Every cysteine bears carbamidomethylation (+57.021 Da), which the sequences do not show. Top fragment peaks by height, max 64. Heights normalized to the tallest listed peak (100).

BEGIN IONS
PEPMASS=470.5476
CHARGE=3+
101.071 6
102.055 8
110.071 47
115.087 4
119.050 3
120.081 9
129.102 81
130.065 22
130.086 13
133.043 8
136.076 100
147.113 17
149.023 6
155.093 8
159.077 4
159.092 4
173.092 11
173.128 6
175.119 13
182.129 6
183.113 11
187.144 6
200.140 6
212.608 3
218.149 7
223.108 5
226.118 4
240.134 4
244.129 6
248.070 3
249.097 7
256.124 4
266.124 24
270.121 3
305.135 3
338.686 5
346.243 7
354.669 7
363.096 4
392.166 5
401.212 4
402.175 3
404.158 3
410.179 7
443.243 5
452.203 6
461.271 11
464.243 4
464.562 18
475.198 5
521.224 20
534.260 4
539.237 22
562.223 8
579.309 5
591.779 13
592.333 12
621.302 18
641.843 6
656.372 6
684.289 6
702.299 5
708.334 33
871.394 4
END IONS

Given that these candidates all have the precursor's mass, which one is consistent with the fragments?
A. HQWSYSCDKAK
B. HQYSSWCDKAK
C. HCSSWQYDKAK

A

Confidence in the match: 99%
Interpreted peaks: imm. Q at 101.071 | imm. H at 110.071 | y_1-H2O at 129.102 | y_1-NH3 at 130.086 | imm. C(cam) at 133.043 | imm. Y at 136.076 | y_1 at 147.113 | imm. W at 159.092 | y_2-H2O at 200.140 | y_2 at 218.149 | internal DK at 244.129 | internal SC at 248.070 | b_2-NH3 at 249.097 | b_2 at 266.124 | b_4^2 at 270.121 | y_3 at 346.243 | y_6^2 at 354.669 | internal SCD at 363.096 | internal QWS at 402.175 | internal CDK at 404.158 | b_3 at 452.203 | y_4 at 461.271 | internal CDKA at 475.198 | b_4-H2O at 521.224 | b_4 at 539.237 | y_5 at 621.302 | b_5-H2O at 684.289 | b_5 at 702.299 | y_6 at 708.334 | y_7 at 871.394